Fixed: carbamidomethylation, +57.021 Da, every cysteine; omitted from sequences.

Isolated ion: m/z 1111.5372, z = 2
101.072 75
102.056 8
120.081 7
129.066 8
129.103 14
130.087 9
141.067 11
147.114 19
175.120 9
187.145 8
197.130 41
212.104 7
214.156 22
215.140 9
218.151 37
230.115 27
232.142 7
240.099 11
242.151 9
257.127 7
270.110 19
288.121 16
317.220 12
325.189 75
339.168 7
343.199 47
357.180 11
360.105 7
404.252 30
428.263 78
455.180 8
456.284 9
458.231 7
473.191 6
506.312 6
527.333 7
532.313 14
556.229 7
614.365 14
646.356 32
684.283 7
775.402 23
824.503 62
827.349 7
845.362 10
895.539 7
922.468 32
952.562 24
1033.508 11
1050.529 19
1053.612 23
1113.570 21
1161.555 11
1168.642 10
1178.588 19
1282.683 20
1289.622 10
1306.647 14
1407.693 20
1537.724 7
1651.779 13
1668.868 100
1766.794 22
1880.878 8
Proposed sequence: LTQIDDETQQQFENQSVAK
Reliability: high
Mods: none
Monoisotopic mass: 2221.0499 Da
Mass error: +4.5 ppm
Bond coverage: 16 of 18
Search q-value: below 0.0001
Organism: Candida albicans
Precursor neutral mass: 2221.060 Da
Fragment matches:
325.19 → b_3-H2O
101.07 → immonium Q
343.20 → b_3
197.13 → b_2-H2O
218.15 → y_2
646.36 → y_6
922.47 → y_8
404.25 → y_4
230.12 → TQ internal
775.40 → y_7
1766.79 → y_15
214.16 → QI-CO internal
1407.69 → y_12
1178.59 → y_10
147.11 → y_1
1050.53 → y_9
532.31 → y_5
129.10 → y_1-H2O
1306.65 → y_11
1651.78 → y_14
317.22 → y_3
1033.51 → y_9-NH3
1161.56 → y_10-NH3
357.18 → QID internal
1289.62 → y_11-NH3
242.15 → QI internal
130.09 → y_1-NH3
456.28 → b_4
215.14 → b_2
102.06 → immonium E
187.15 → a_2
458.23 → TQID internal
212.10 → TQ-H2O internal
257.13 → QQ internal
360.11 → DDE internal
120.08 → immonium F
473.19 → IDDE internal

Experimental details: Taxonomy: Candida albicans. Sample conditions: material: isolated mitochondria; extract: FASP trypsin digest. The digest was prepared with trypsin. Acquisition details: instrument LTQ Orbitrap Elite, fragmentation HCD.